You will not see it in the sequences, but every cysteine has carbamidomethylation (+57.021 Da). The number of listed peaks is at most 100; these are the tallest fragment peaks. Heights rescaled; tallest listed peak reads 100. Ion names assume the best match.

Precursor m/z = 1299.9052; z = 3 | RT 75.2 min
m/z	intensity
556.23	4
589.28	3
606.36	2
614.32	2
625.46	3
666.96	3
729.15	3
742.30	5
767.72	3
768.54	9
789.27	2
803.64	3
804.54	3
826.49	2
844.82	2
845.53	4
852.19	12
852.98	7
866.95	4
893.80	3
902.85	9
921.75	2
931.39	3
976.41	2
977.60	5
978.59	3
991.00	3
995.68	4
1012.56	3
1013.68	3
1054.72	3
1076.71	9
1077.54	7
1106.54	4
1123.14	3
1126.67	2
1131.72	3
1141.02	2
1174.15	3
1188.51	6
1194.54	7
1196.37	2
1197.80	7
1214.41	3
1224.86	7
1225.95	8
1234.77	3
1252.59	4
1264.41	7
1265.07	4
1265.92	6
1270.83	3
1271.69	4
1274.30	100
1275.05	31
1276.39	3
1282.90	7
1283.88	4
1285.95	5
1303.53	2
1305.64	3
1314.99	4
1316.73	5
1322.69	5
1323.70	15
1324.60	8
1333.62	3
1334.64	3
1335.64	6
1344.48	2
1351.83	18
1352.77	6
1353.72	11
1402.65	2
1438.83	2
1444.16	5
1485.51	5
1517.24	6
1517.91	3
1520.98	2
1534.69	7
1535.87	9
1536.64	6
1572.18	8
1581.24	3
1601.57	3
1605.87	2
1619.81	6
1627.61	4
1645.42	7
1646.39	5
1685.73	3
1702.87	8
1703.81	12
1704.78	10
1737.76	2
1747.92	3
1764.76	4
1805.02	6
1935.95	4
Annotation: y12 at 1438.83, y13 +P at 1535.87, y13^2 at 768.54, y15 +PA at 1703.81, y16 +T at 1805.02, y16^2 at 902.85, y17 +M at 1935.95, y19^2 +SE at 1076.71, y22^2 +GLQ at 1225.95, y23^2 +P at 1274.30, b8 at 995.68, b10 +QE at 1252.59, b11 +V at 1351.83, y11-H2O at 1305.64, y11 or y24^2 at 1323.70, b11 13C at 1352.77, y15 13C at 1704.78
Candidates: {"TTDYEKQEQEVPGLQSEMTPAPDCGETSYQGHQ(deam)R": 0.25, "TTDYEKQEQEVPGLQSEMTPAPDCGETSYQ(deam)GHQR": 0.25, "TTDYEKQEQEVPGLQSEMTPAPDCGETSYQGHQR isolated at M+1": 0.10, "TTDYEKQEQEVPGLQ(deam)SEMTPAPDCGETSYQGHQR": 0.05, "another sequence or form": 0.35}
Observed mass: 3896.694 Da

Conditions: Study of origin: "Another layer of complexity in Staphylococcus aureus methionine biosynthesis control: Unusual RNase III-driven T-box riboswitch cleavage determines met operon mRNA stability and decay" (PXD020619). Species of origin: Staphylococcus aureus subsp. aureus str. Newman. Proteolytic enzyme: trypsin. Ion dissociation was performed by CID. Fragments were measured at unit resolution, so match them within 0.5 m/z.